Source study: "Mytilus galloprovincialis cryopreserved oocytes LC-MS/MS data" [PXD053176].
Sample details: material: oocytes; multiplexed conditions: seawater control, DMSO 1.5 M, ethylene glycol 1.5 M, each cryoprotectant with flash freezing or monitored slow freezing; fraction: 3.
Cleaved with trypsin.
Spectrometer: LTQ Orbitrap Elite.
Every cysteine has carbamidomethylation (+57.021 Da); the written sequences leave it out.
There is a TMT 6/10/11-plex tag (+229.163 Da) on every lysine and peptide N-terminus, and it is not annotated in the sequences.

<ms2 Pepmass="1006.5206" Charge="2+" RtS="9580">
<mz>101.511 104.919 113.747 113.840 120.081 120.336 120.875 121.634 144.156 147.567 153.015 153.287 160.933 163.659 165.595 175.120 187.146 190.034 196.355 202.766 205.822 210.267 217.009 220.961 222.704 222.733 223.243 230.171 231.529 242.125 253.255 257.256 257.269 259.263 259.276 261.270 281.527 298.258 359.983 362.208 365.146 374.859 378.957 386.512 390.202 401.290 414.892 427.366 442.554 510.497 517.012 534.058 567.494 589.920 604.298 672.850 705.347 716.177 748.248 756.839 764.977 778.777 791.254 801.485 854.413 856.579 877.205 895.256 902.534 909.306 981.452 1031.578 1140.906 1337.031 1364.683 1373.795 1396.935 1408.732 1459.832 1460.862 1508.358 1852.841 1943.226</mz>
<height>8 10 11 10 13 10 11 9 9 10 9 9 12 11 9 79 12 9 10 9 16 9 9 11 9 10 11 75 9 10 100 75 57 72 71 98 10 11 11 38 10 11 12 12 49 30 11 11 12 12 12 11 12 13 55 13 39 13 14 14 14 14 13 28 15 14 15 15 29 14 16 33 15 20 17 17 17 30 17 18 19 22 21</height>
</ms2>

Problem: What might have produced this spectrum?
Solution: CVDTFEETTLGEIIR
Certainty: high

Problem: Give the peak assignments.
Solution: 120.081 = Imm-F; 175.120 = y1; 230.171 = tag ion; 362.208 = a1; 390.202 = b1; 401.290 = y3; 604.298 = b3; 705.347 = b4; 801.485 = y7; 902.534 = y8; 981.452 = b6; 1031.578 = y9; 1408.732 = y12

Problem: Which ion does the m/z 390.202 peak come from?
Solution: You are looking at b1 at m/z 390.202, which corresponds to the first residue (C), charge 1+.

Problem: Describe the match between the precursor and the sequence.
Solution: Calculated m/z 1006.5140 implies an error of +6.5 ppm.

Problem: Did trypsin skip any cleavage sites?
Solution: Missed sites: 0.